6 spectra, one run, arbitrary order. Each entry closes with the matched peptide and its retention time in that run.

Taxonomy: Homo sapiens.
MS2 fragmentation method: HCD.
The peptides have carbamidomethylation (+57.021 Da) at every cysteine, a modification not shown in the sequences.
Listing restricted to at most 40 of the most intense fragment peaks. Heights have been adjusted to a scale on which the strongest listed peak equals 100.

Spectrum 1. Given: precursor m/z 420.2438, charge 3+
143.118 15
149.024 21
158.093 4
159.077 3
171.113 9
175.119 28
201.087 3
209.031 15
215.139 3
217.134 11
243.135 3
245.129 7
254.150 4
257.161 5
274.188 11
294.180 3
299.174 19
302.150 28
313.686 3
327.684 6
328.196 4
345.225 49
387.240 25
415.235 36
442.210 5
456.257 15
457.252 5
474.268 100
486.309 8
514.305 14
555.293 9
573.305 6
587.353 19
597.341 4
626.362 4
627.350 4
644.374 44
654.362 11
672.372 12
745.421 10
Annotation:
  474.268 y4
  345.225 y3
  644.374 y6
  415.235 b4
  175.119 y1
  302.150 b3
  387.240 a4
  587.353 y5
  143.118 GL-CO internal
  456.257 y4-H2O
  514.305 b5
  672.372 b7
  274.188 y2
  654.362 b7-H2O
  217.134 a2
  745.421 y7
  171.113 GL internal
  486.309 a5
  245.129 b2
  257.161 y2-NH3
  627.350 y6-NH3
  328.196 y3-NH3
  158.093 y1-NH3
  597.341 b6-H2O
  626.362 y6-H2O
  215.139 LE-CO internal
  294.180 y5^2
  159.077 TG internal
  313.686 y6-H2O^2
  243.135 LE internal
  201.087 EA internal
Hits:
1) PFGLVTGLEAVR [confident, 99%]
Eluted at 52.9 min

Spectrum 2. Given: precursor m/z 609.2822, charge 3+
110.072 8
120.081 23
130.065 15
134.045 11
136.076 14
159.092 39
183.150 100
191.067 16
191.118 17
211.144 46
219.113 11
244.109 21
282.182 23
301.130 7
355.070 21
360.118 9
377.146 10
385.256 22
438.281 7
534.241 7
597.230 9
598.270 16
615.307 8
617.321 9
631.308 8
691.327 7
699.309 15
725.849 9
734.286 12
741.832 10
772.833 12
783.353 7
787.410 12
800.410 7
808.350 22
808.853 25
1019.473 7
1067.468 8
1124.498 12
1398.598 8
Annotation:
  183.150 a2
  211.144 b2
  159.092 Imm-W
  808.853 y15^2 13C
  120.081 Imm-F
  282.182 b3
  808.350 y15^2
  244.109 GW internal
  191.118 AF-CO internal
  598.270 y11^2
  191.067 y2
  136.076 Imm-Y
  734.286 y6
  772.833 y14^2
  1124.498 y10
  134.045 y1
  219.113 AF internal
  377.146 y3
  597.230 y5
  110.072 Imm-H
  1067.468 y9
  631.308 b6
  615.307 b12^2
  301.130 HY internal
  534.241 y9^2
Hits:
1) PLAFSDAGPHVHYGWGD [confident, 99%]
Eluted at 47.0 min

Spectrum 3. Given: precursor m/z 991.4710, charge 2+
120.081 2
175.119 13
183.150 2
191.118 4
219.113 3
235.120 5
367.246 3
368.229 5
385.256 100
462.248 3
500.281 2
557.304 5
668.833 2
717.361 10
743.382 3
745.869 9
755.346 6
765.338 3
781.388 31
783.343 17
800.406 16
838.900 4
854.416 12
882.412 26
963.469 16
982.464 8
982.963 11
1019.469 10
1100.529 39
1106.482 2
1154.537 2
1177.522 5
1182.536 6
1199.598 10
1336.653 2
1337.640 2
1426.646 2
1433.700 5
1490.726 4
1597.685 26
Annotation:
  385.256 y3
  1100.529 y9
  781.388 y14^2
  1597.685 b15
  882.412 b9
  783.343 b8
  963.469 y8
  800.406 y7
  175.119 y1
  854.416 a9
  982.963 precursor-NH3^2
  717.361 y12^2
  1199.598 y10
  1019.469 b10
  745.869 y13^2
  982.464 precursor-H2O^2
  1182.536 b11
  755.346 a8
  557.304 y5
  235.120 PH internal
  368.229 y3-NH3
  1433.700 y12
  1490.726 y13
  191.118 a2
  838.900 y15^2
  765.338 b8-H2O
  219.113 b2
  743.382 y6
  367.246 y3-H2O
  668.833 y11^2
  1336.653 y11
  500.281 y4
  1154.537 a11
  120.081 Imm-F
Hits:
1) AFSDAGPHVHYGWGDPIR [confident, 99%]
Eluted at 42.5 min

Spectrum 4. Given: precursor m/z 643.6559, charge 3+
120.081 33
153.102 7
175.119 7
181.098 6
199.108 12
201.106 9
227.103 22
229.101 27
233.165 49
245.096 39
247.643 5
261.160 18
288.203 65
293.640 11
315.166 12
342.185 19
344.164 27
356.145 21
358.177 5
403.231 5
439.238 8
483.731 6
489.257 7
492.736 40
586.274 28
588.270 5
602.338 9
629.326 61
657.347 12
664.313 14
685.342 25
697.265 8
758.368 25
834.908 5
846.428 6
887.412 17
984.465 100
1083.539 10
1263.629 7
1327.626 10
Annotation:
  984.465 y8
  288.203 y2
  629.326 y5
  233.165 a2
  492.736 y8^2
  245.096 PM(ox) internal
  120.081 Imm-F
  586.274 PMLPM(ox) internal
  344.164 PM(ox)V internal
  229.101 PM internal
  685.342 PMLPM(ox)V internal
  758.368 y6
  227.103 PE internal
  356.145 PEE internal
  342.185 LPM internal
  261.160 b2
  887.412 y7
  664.313 y11^2
  315.166 y5^2
  199.108 PE-CO internal
  1083.539 y9
  1327.626 y11
  602.338 b5
  201.106 PM-CO internal
  697.265 PEEPED internal
  439.238 PMLP internal
  175.119 y1
  489.257 b4
  1263.629 y11-CH4SO
  846.428 b7
  483.731 y8-H2O^2
  403.231 y3
  834.908 y14^2
  358.177 LPM(ox) internal
Hits:
1) FLPMLPM(ox)VPEEPEDLR [confident, 99%]
Eluted at 57.3 min

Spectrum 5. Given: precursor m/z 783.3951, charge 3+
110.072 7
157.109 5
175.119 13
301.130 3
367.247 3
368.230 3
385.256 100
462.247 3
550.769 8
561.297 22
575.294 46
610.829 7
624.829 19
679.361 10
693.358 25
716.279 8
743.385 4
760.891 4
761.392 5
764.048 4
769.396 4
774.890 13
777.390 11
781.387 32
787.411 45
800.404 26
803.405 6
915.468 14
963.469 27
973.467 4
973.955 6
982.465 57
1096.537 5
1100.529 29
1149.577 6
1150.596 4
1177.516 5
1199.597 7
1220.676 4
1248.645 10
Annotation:
  385.256 y3
  982.465 b18^2
  575.294 b11^2
  787.411 b7
  781.387 y14^2
  1100.529 y9
  963.469 y8
  800.404 y7
  693.358 b13^2
  624.829 b12^2
  915.468 b9
  774.890 b14^2
  175.119 y1
  777.390 precursor-H2O^3
  1248.645 b12
  550.769 y9^2
  110.072 Imm-H
  1199.597 y10
  1149.577 b11
  803.405 b15^2
  973.955 b18-NH3^2
  1096.537 y20^2
  157.109 y1-H2O
  743.385 y6
  769.396 b7-H2O
  973.467 b18-H2O^2
  301.130 HY internal
  367.247 b3
  368.230 y3-NH3
Hits:
1) RPLAFSDAGPHVHYGWGDPIR [confident, 99%]
Eluted at 45.3 min

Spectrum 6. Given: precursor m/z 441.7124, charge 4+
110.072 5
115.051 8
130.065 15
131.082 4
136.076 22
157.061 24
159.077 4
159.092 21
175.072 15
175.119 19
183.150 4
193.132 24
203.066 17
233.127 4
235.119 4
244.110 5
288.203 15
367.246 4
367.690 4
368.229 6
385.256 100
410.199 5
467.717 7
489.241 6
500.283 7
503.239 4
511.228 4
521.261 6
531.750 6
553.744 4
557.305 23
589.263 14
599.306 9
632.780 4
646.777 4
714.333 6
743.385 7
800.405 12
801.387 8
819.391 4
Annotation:
  385.256 y3
  193.132 y3^2
  557.305 y5
  136.076 Imm-Y
  159.092 Imm-W
  175.119 y1
  203.066 b2
  175.072 a2
  288.203 y2
  800.405 y7
  743.385 y6
  500.283 y4
  521.261 y14^3
  368.229 y3-NH3
  110.072 Imm-H
  244.110 GW internal
  511.228 b10^2
  235.119 PH internal
  632.780 b12^2
  367.246 y3-H2O
Hits:
1) SDAGPHVHYGWGDPIR [confident, 99%]
Eluted at 39.3 min